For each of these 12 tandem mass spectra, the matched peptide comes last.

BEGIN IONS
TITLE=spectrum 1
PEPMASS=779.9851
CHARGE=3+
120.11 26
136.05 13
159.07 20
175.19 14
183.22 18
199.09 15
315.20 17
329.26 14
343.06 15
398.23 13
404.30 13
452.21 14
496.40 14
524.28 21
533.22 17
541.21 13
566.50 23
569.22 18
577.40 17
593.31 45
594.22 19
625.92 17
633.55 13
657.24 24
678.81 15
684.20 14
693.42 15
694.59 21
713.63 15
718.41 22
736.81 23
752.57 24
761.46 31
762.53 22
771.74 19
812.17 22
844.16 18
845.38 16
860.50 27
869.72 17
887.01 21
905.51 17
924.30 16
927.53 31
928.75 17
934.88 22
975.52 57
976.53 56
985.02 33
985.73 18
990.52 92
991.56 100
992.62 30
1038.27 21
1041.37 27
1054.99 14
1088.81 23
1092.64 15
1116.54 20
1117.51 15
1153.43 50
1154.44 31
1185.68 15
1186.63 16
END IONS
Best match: HTGC[+125.0477]C[+125.0477]GDNDPIDVC[+125.0477]EIGSK
Chance of being right: 0.90
Species: Homo sapiens | Measured neutral mass: 2336.933 Da
Explained peaks:
| m/z | ion |
|---|---|
| 120.11 | b2++ |
| 404.30 | y4 |
| 524.28 | b4 |
| 577.40 | b9++ |
| 593.31 | y10++ |
| 625.92 | b10++ |
| 761.46 | y6 |
| 860.50 | y7 |
| 924.30 | b7 |
| 975.52 | y8 |
| 1153.43 | b9 |
| 1154.44 | b9 iso1 |
| 1185.68 | y10 |

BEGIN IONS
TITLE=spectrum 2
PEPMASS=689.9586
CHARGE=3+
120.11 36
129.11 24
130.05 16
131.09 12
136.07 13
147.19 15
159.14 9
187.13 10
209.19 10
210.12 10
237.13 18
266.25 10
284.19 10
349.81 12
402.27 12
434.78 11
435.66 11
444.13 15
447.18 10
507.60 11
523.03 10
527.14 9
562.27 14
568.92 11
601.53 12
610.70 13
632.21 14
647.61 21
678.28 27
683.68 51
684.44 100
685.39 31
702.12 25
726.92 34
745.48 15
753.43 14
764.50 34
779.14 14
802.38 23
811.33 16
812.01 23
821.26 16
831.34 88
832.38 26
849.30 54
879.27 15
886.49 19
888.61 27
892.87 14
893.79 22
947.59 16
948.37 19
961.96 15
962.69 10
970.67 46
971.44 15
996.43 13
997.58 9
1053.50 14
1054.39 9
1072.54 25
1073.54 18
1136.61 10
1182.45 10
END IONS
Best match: C[+125.0477]RDDSFFGETSHNYHK
Chance of being right: 0.90
Species: Homo sapiens | Measured neutral mass: 2066.854 Da
Explained peaks:
| m/z | ion |
|---|---|
| 120.11 | imm. F |
| 129.11 | y1-H2O |
| 136.07 | imm. Y |
| 147.19 | y1 |
| 266.25 | y2-H2O |
| 284.19 | y2 |
| 349.81 | y5++ |
| 447.18 | y3 |
| 527.14 | b8++ |
| 610.70 | y10++ |
| 683.68 | y11++ |
| 702.12 | b5 |
| 745.48 | b12-H2O++ |
| 802.38 | b13-H2O++ |
| 811.33 | b13++ |
| 831.34 | b6-H2O |
| 832.38 | b6-H2O iso1 |
| 849.30 | b6 |
| 886.49 | y7 |
| 892.87 | b14++ |
| 996.43 | b7 |
| 997.58 | b7 iso1 |
| 1053.50 | b8 |
| 1054.39 | b8 iso1 |
| 1072.54 | y9 |
| 1073.54 | y9 iso1 |
| 1182.45 | b9 |

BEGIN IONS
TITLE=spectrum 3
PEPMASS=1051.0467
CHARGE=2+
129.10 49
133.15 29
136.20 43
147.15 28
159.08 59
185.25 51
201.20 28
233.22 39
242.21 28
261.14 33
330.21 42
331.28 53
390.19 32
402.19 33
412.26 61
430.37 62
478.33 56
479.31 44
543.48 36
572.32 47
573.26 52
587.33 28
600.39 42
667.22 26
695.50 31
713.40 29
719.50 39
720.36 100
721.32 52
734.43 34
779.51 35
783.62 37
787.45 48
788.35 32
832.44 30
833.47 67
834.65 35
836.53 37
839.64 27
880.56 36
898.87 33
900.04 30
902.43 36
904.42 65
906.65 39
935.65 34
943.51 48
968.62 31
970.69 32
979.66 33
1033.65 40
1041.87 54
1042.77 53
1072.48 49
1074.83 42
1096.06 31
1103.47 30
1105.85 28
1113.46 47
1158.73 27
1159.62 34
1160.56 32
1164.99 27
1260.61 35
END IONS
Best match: LGSTAIGIQTSEGVC[+125.0477]LAVEK
Chance of being right: 0.90
Species: Homo sapiens | Measured neutral mass: 2100.079 Da
Explained peaks:
| m/z | ion |
|---|---|
| 129.10 | y1-H2O |
| 147.15 | y1 |
| 412.26 | b5-H2O |
| 430.37 | b5 |
| 543.48 | b6 |
| 600.39 | b7 |
| 695.50 | b8-H2O |
| 713.40 | b8 |
| 787.45 | y6 |
| 836.53 | y15++ |
| 943.51 | y8 |
| 1041.87 | precursor-H2O++ |
| 1072.48 | y9 |
| 1158.73 | b12 |
| 1159.62 | y10 |
| 1260.61 | y11 |

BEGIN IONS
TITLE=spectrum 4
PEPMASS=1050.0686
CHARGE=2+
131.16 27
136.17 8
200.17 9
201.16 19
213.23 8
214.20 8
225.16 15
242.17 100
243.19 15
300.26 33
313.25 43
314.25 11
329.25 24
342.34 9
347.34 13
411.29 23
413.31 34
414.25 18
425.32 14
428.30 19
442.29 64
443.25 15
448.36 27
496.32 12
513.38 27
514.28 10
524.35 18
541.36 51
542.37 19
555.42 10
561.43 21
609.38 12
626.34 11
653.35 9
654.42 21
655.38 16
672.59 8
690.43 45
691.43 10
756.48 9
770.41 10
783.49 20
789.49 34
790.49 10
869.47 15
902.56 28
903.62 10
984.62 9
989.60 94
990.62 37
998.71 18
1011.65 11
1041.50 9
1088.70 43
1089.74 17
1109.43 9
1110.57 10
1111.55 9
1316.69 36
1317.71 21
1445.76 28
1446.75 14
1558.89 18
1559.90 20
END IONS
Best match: LQAEVLEC[+125.0477]VSLVELTSLK
Chance of being right: 0.90
Species: Homo sapiens | Measured neutral mass: 2098.123 Da
Explained peaks:
| m/z | ion |
|---|---|
| 225.16 | b2-NH3 |
| 242.17 | b2 |
| 313.25 | b3 |
| 329.25 | y3-H2O |
| 347.34 | y3 |
| 425.32 | b4-NH3 |
| 442.29 | b4 |
| 443.25 | b4 iso1 |
| 448.36 | y4 |
| 513.38 | a5 |
| 524.35 | b5-NH3 |
| 541.36 | b5 |
| 542.37 | b5 iso1 |
| 561.43 | y5 |
| 626.34 | a6 |
| 654.42 | b6 |
| 690.43 | y6 |
| 691.43 | y6 iso1 |
| 783.49 | b7 |
| 789.49 | y7 |
| 790.49 | y7 iso1 |
| 902.56 | y8 |
| 903.62 | y8 iso1 |
| 989.60 | y9 |
| 990.62 | y9 iso1 |
| 1011.65 | b8 |
| 1088.70 | y10 |
| 1089.74 | y10 iso1 |
| 1110.57 | b9 |
| 1316.69 | y11 |
| 1317.71 | y11 iso1 |
| 1445.76 | y12 |
| 1446.75 | y12 iso1 |
| 1558.89 | y13 |
| 1559.90 | y13 iso1 |

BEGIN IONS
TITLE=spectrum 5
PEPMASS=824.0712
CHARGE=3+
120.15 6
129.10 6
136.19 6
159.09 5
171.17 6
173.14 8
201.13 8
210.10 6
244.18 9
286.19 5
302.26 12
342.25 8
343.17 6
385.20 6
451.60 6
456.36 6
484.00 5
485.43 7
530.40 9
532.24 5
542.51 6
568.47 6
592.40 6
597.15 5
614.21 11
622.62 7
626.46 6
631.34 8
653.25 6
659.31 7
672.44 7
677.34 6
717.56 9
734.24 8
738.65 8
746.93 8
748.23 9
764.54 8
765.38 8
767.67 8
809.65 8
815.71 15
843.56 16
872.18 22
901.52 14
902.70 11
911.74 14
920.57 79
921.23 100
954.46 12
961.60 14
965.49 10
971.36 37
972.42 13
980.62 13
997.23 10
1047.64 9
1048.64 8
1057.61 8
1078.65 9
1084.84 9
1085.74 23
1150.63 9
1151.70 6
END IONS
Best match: SDVC[+125.0477]TPGGTTIYGLHALEQGGLR
Chance of being right: 0.90
Species: Homo sapiens | Measured neutral mass: 2469.192 Da
Explained peaks:
| m/z | ion |
|---|---|
| 136.19 | imm. Y |
| 302.26 | b3 |
| 385.20 | y4-NH3 |
| 530.40 | y5 |
| 631.34 | b5 |
| 659.31 | y6 |
| 764.54 | y14++ |
| 843.56 | y8 |
| 872.18 | y17++ |
| 911.74 | y18-H2O++ |
| 920.57 | y18++ |
| 971.36 | y19++ or b18++ |
| 980.62 | y9 |
| 1150.63 | y11 |
| 1151.70 | y11 iso1 |

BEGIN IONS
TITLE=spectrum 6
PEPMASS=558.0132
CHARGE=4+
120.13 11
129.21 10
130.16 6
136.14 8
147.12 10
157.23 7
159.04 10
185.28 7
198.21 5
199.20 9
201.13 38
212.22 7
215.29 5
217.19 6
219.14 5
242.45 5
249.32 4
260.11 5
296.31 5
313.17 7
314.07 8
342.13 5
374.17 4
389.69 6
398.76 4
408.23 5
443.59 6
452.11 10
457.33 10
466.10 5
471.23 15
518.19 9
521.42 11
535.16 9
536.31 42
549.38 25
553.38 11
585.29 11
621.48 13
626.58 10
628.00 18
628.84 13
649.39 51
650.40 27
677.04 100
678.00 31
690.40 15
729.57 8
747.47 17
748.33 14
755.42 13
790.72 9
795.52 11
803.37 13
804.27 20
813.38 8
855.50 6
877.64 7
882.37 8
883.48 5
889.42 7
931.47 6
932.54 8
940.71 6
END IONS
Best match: KYEDIC[+125.0477]PSTHNMDVPNIK
Chance of being right: 0.90
Measured neutral mass: 2228.024 Da
Explained peaks:
| m/z | ion |
|---|---|
| 129.21 | y1-H2O |
| 136.14 | imm. Y |
| 147.12 | y1 |
| 260.11 | y2 |
| 374.17 | y3 |
| 471.23 | y4 |
| 518.19 | b4-H2O |
| 536.31 | b4 |
| 553.38 | y5-NH3 |
| 585.29 | y10++ |
| 649.39 | b5 |
| 677.04 | y12++ |
| 790.72 | y13++ |

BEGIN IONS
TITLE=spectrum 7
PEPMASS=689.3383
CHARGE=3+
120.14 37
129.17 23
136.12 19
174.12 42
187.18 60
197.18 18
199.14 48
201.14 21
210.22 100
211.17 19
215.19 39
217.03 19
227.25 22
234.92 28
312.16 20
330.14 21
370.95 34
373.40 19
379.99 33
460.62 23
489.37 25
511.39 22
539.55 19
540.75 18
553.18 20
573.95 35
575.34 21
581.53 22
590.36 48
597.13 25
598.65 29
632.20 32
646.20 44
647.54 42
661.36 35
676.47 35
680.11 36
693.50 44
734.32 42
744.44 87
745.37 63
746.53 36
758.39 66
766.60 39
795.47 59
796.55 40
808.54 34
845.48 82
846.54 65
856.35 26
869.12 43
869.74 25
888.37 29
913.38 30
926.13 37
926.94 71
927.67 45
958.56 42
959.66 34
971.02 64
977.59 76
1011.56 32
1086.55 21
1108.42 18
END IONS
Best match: LTDFGFC[+125.0477]AQITPEQSKR
Chance of being right: 0.90
Measured neutral mass: 2064.993 Da
Explained peaks:
| m/z | ion |
|---|---|
| 120.14 | imm. F |
| 187.18 | a2 |
| 197.18 | b2-H2O |
| 215.19 | b2 |
| 312.16 | b3-H2O |
| 330.14 | b3 |
| 647.54 | y5 |
| 693.50 | y11++ |
| 744.44 | y6 |
| 795.47 | y13++ |
| 845.48 | y7 |
| 869.12 | y14++ |
| 958.56 | y8 |
| 1086.55 | y9 |
| 1108.42 | b9 |

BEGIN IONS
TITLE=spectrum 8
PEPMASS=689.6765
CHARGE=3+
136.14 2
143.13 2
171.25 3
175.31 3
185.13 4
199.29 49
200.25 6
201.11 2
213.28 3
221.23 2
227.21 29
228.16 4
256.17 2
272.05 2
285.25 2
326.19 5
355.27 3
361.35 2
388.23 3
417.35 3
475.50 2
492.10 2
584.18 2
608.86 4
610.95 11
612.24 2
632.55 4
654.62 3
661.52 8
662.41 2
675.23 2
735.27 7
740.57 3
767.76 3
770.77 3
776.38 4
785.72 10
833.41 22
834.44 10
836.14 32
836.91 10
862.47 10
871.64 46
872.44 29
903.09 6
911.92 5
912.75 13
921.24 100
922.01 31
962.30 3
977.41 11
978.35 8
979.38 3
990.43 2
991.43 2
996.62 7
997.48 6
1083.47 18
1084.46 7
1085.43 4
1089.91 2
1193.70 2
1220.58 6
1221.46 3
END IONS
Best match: LLVATTFTHSYPFC[+125.0477]WR
Chance of being right: 0.90
Species: Homo sapiens | Measured neutral mass: 2066.008 Da
Explained peaks:
| m/z | ion |
|---|---|
| 136.14 | imm. Y |
| 199.29 | a2 |
| 227.21 | b2 |
| 326.19 | b3 |
| 361.35 | y2 |
| 417.35 | y5++ |
| 610.95 | y8++ |
| 661.52 | y9++ |
| 776.38 | y11-H2O++ |
| 785.72 | y11++ |
| 833.41 | y5 |
| 834.44 | y5 iso1 |
| 836.14 | y12++ |
| 862.47 | y13-H2O++ |
| 871.64 | y13++ |
| 921.24 | y14++ |
| 977.41 | y15++ |
| 1083.47 | y7 |
| 1084.46 | y7 iso1 |
| 1220.58 | y8 |
| 1221.46 | y8 iso1 |

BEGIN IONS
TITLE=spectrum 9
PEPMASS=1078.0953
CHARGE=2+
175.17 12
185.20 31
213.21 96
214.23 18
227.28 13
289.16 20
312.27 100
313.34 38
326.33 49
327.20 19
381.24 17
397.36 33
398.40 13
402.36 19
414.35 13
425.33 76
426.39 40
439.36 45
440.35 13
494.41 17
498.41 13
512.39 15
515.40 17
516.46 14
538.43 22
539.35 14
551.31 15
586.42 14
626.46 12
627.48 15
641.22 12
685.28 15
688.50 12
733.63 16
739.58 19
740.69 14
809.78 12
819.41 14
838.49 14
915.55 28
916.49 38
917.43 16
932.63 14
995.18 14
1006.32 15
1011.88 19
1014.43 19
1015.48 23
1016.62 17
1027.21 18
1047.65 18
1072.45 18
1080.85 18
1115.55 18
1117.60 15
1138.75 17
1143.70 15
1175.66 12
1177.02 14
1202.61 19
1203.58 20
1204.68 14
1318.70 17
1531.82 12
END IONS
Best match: VLVLLSGGVDSTVC[+125.0477]TALLNR
Chance of being right: 0.90
Species: Homo sapiens | Measured neutral mass: 2154.176 Da
Explained peaks:
| m/z | ion |
|---|---|
| 175.17 | y1 |
| 185.20 | a2 |
| 213.21 | b2 |
| 289.16 | y2 |
| 312.27 | b3 |
| 397.36 | a4 |
| 402.36 | y3 |
| 425.33 | b4 |
| 498.41 | y4-NH3 |
| 515.40 | y4 |
| 538.43 | b5 |
| 586.42 | y5 |
| 739.58 | b8 |
| 838.49 | b9 |
| 915.55 | y7 |
| 1014.43 | y8 |
| 1115.55 | y9 |
| 1202.61 | y10 |

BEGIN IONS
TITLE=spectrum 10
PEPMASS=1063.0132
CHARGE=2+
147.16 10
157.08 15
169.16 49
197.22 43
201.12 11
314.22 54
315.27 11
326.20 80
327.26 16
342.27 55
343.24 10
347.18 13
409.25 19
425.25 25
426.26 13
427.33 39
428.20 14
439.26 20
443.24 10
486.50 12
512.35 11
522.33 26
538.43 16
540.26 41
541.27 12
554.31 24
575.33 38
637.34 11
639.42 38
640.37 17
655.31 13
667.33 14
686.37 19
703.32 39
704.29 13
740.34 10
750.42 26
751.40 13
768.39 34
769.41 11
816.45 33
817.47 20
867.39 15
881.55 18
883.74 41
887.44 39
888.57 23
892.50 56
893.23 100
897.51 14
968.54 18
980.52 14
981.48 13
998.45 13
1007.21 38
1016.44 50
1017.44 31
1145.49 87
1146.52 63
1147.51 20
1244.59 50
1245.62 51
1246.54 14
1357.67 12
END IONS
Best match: IC[+125.0477]PVETLVEEAIQC[+125.0477]AEK
Chance of being right: 0.90
Species: Homo sapiens | Measured neutral mass: 2124.012 Da
Explained peaks:
| m/z | ion |
|---|---|
| 147.16 | y1 |
| 314.22 | a2 |
| 342.27 | b2 |
| 347.18 | y3 |
| 439.26 | b3 |
| 538.43 | b4 |
| 575.33 | y4 |
| 667.33 | b5 |
| 686.37 | y5-NH3 |
| 703.32 | y5 |
| 704.29 | y5 iso1 |
| 740.34 | a6 |
| 750.42 | b6-H2O |
| 751.40 | b6-H2O iso1 |
| 768.39 | b6 |
| 769.41 | b6 iso1 |
| 816.45 | y6 |
| 817.47 | y6 iso1 |
| 881.55 | b7 |
| 887.44 | y7 |
| 888.57 | y7 iso1 |
| 892.50 | y15++ |
| 980.52 | b8 |
| 998.45 | y8-H2O |
| 1016.44 | y8 |
| 1017.44 | y8 iso1 |
| 1145.49 | y9 |
| 1146.52 | y9 iso1 |
| 1244.59 | y10 |
| 1357.67 | y11 |

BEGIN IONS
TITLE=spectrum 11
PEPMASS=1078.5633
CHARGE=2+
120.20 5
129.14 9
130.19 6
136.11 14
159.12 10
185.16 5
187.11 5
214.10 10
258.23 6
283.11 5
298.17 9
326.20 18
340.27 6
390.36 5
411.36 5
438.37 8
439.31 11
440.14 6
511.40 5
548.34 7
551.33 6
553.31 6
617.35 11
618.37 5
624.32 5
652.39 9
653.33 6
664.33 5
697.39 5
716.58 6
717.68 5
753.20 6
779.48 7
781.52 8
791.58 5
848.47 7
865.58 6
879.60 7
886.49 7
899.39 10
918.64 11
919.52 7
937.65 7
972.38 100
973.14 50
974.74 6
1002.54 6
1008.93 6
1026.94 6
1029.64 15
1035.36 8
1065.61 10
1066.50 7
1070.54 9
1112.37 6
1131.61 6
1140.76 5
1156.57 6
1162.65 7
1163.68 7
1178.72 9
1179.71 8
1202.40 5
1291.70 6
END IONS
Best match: VNPC[+125.0477]IGGVILFHETLYQK
Chance of being right: 0.90
Species: Homo sapiens | Measured neutral mass: 2155.112 Da
Explained peaks:
| m/z | ion |
|---|---|
| 120.20 | imm. F |
| 129.14 | y1-H2O |
| 136.11 | imm. Y |
| 214.10 | b2 |
| 258.23 | y2-NH3 |
| 438.37 | y3 |
| 511.40 | a4 |
| 551.33 | y4 |
| 624.32 | a5 |
| 652.39 | b5 or y5 |
| 781.52 | y6 |
| 848.47 | b8-NH3 |
| 865.58 | b8 |
| 918.64 | y7 |
| 919.52 | y7 iso1 |
| 972.38 | y16++ |
| 1065.61 | y8 |
| 1066.50 | y8 iso1 |
| 1070.54 | precursor-NH3++ |
| 1178.72 | y9 |
| 1179.71 | y9 iso1 |
| 1291.70 | y10 |

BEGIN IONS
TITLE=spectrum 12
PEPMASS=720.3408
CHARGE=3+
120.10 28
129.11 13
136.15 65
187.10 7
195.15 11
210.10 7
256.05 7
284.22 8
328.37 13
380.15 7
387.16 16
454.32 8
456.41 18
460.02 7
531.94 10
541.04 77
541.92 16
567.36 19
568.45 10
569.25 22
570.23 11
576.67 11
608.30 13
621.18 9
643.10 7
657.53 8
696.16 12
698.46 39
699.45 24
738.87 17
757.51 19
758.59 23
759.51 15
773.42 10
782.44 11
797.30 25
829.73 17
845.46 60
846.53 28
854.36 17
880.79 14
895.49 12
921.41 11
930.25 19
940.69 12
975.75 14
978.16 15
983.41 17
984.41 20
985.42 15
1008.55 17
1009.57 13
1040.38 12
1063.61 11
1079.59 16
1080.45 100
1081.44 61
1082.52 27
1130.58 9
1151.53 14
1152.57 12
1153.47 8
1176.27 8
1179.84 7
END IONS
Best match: KDVLIEFYAPWC[+125.0477]GHC[+125.0477]K
Chance of being right: 0.90
Measured neutral mass: 2158.001 Da
Explained peaks:
| m/z | ion |
|---|---|
| 120.10 | imm. F |
| 129.11 | y1-H2O |
| 136.15 | imm. Y |
| 456.41 | b4 |
| 569.25 | y4 |
| 698.46 | b6 |
| 797.30 | y5 |
| 845.46 | b7 |
| 846.53 | b7 iso1 |
| 983.41 | y6 |
| 1008.55 | b8 |
| 1009.57 | b8 iso1 |
| 1079.59 | b9 |
| 1080.45 | y7 |
| 1081.44 | y7 iso1 |
| 1151.53 | y8 |
| 1152.57 | y8 iso1 |

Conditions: Origin (species): Homo sapiens. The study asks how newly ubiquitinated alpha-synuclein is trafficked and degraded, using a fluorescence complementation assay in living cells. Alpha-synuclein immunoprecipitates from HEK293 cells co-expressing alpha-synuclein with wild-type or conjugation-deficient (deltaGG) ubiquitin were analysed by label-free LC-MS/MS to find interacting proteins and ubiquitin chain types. The proteins underwent trypsin digestion. Expect fragment mass errors of up to 0.5 m/z.